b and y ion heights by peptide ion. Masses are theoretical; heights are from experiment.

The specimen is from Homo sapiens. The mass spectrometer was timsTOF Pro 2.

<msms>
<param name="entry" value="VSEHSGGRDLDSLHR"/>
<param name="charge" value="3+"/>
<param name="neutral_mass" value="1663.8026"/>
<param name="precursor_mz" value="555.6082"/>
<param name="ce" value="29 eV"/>
<peak_mz>1011.533 925.412 783.374 740.405 739.858 675.337 627.321 620.781 606.808 563.292 540.241 534.781 519.752 512.294 506.270 463.210</peak_mz>
<intensity>29 29 48 72 83 79 56 15 100 68 13 52 49 96 45 15</intensity>
<assignment>"y8" "b9" "y14(2+)" "y6" "y13(2+)" "y12(2+)" "y5" "b12(2+)" "y11(2+)" "y10(2+)" "b5" "y9(2+)" "b10(2+)" "y4" "y8(2+)" "b9(2+)"</assignment>
</msms>

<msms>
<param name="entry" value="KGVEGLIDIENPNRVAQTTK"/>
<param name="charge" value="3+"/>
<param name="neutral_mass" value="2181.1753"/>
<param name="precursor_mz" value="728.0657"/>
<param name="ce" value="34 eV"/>
<peak_mz>1485.766 1054.578 1027.547 1018.542 1014.569 999.037 968.018 949.503 925.535 917.516 917.495 884.981 853.465 817.947 812.451 799.928 743.386 697.424 685.873 629.331 584.340 564.810 548.304 527.793 507.788 477.267 414.235 406.729 349.216 349.208 285.192</peak_mz>
<intensity>14 18 63 48 49 13 13 26 25 15 36 48 15 100 50 57 13 55 67 64 69 86 48 56 61 52 81 58 50 93 35</intensity>
<assignment>"y13" "b10" "y19(2+)" "b19(2+)" "y9" "y18(2+)" "b18(2+)" "y17(2+)" "b9" "y8" "b17(2+)" "y16(2+)" "b16(2+)" "b15(2+)" "b8" "y14(2+)" "y13(2+)" "b7" "y12(2+)" "y11(2+)" "b6" "y10(2+)" "y5" "b10(2+)" "y9(2+)" "y4" "b4" "b8(2+)" "b7(2+)" "y3" "b3"</assignment>
</msms>

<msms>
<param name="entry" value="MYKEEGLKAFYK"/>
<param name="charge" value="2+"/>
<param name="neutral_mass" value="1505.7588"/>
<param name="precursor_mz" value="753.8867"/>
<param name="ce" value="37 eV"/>
<peak_mz>1360.661 1212.662 1197.597 1084.567 1050.529 979.492 955.525 851.397 826.482 769.461 738.313 681.291 656.377 552.249 528.282 457.245 423.206 310.176 295.111</peak_mz>
<intensity>35 34 39 35 14 14 83 17 17 18 44 73 15 32 99 34 54 100 55</intensity>
<assignment>"b11" "y10" "b10" "y9" "b9" "b8" "y8" "b7" "y7" "y6" "b6" "b5" "y5" "b4" "y4" "y3" "b3" "y2" "b2"</assignment>
</msms>

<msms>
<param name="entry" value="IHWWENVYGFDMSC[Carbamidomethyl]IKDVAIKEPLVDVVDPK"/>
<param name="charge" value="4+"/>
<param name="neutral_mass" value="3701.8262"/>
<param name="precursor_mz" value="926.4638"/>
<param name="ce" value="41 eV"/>
<peak_mz>1665.715 1633.809 1540.770 1447.643 1369.693 1361.643 1332.616 1288.161 1259.650 1238.699 1233.074 1186.116 1185.548 1141.014 1128.526 1110.604 1091.480 1063.082 1033.966 1019.566 981.562 965.463 939.551 866.394 833.361 771.425 761.448 752.352 676.395 672.356 666.812 623.309 619.853 593.277 557.329 555.806 491.284 458.261 437.230 433.701 251.150 244.166</peak_mz>
<intensity>38 21 20 21 9 19 24 19 56 25 31 9 38 23 49 24 28 42 62 13 54 9 20 50 23 78 38 60 41 21 51 9 35 100 44 50 9 20 70 19 24 57</intensity>
<assignment>"b13" "y28(2+)" "y27(2+)" "b11" "y24(2+)" "b22(2+)" "b10" "y23(2+)" "y22(2+)" "y11" "b20(2+)" "y21(2+)" "b9" "b18(2+)" "b8" "y10" "b17(2+)" "y19(2+)" "b16(2+)" "y18(2+)" "y9" "b7" "y17(2+)" "b6" "b13(2+)" "y7" "y14(2+)" "b5" "y12(2+)" "y6" "b10(2+)" "b4" "y11(2+)" "b9(2+)" "y5" "y10(2+)" "y9(2+)" "y4" "b3" "b6(2+)" "b2" "y2"</assignment>
</msms>

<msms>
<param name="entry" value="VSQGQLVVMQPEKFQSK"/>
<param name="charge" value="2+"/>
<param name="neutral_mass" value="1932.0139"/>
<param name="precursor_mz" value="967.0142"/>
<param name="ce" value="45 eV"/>
<peak_mz>1618.862 1571.825 1561.841 1433.782 1320.698 1221.630 1122.561 1070.566 991.521 942.508 863.462 811.467 712.399 637.367 613.330 509.272 500.246 372.188 362.203</peak_mz>
<intensity>30 34 14 34 30 50 16 84 14 14 74 33 16 49 59 33 16 100 16</intensity>
<assignment>"y14" "b14" "y13" "y12" "y11" "y10" "y9" "b10" "y8" "b9" "y7" "b8" "b7" "y5" "b6" "y4" "b5" "b4" "y3"</assignment>
</msms>

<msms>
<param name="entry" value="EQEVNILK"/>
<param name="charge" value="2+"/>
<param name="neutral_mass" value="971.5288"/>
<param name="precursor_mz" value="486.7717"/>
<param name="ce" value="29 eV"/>
<peak_mz>715.435 600.262 586.392 487.324 486.219 373.281 260.197</peak_mz>
<intensity>68 38 60 100 22 41 85</intensity>
<assignment>"y6" "b5" "y5" "y4" "b4" "y3" "y2"</assignment>
</msms>

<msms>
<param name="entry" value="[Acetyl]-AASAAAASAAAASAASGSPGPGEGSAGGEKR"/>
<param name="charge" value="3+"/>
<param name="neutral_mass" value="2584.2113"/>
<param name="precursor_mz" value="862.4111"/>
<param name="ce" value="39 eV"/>
<peak_mz>1658.773 1500.704 1484.698 1429.667 1342.635 1201.071 1198.581 1157.555 1122.036 1101.528 1086.517 1050.999 1044.507 1015.480 971.964 947.454 936.446 900.927 865.409 856.416 829.890 786.374 785.379 761.390 750.856 714.342 671.821 643.310 643.305 617.337 599.794 556.273 546.299 522.757 485.235 432.257 414.198 343.161 303.214 272.124</peak_mz>
<intensity>9 13 28 24 18 27 20 29 62 9 48 50 10 36 39 8 51 9 20 10 39 60 25 18 10 48 68 10 65 8 57 78 45 35 100 76 78 70 8 56</intensity>
<assignment>"y19" "y17" "b19" "y16" "y15" "y29(2+)" "y13" "y28(2+)" "y27(2+)" "y12" "y26(2+)" "y25(2+)" "y11" "y24(2+)" "y23(2+)" "y10" "y22(2+)" "y21(2+)" "y20(2+)" "b11" "y19(2+)" "y18(2+)" "b10" "y8" "y17(2+)" "b9" "y15(2+)" "y14(2+)" "b8" "y6" "y13(2+)" "b7" "y5" "y11(2+)" "b6" "y3" "b5" "b4" "y2" "b3"</assignment>
</msms>